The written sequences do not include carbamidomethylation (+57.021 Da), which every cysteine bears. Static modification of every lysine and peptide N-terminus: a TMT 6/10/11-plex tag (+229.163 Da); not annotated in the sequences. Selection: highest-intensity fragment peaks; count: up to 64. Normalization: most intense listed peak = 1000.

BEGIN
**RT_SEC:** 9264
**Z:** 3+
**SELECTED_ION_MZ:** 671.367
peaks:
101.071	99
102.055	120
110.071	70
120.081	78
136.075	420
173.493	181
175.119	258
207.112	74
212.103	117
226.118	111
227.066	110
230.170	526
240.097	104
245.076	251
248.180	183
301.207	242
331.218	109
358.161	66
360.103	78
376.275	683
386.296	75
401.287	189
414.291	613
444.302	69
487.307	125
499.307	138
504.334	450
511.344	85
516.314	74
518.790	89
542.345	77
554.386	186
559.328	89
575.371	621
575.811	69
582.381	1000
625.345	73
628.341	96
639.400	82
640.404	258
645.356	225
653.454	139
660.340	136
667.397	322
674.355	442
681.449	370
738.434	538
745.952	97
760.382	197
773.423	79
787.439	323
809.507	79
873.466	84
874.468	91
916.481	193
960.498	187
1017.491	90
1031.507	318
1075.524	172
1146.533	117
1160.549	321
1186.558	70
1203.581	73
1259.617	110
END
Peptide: ALPAVQQDSLDEDLIR (secure, 99%)
Chemical formula: C84[13C]4H147N22[15N]O30
Theoretical neutral mass: 2011.0789 Da
Protein match: Ubiquitin-like modifier-activating enzyme 1 (UBA1, A0A0B8RZ10)
Observed mass: 2011.079 Da
Residues whose order the peaks leave open: none
Assigned peaks: Imm-Q (101.071), Imm-E (102.055), y1 (175.119), tag ion (230.170), b1 (301.207), internal LDE (358.161), internal DED (360.103), a2 (386.296), y3 (401.287), b2 (414.291), b3 (511.344), y4 (516.314), a4 (554.386), b4 (582.381), y5 (645.356), a5 (653.454), b5 (681.449), y6 (760.382), b6 (809.507), y7 (873.466), y7+i (874.468), y8 (960.498), y9 (1075.524), y10-NH3 (1186.558), y10 (1203.581)

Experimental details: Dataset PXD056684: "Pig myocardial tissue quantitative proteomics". Sample species: Sus scrofa domesticus. Recorded for this sample: strain: Large White; material: myocardial tissue. The enzyme used for digestion was trypsin. Fragmentation: HCD; instrument: Orbitrap Fusion.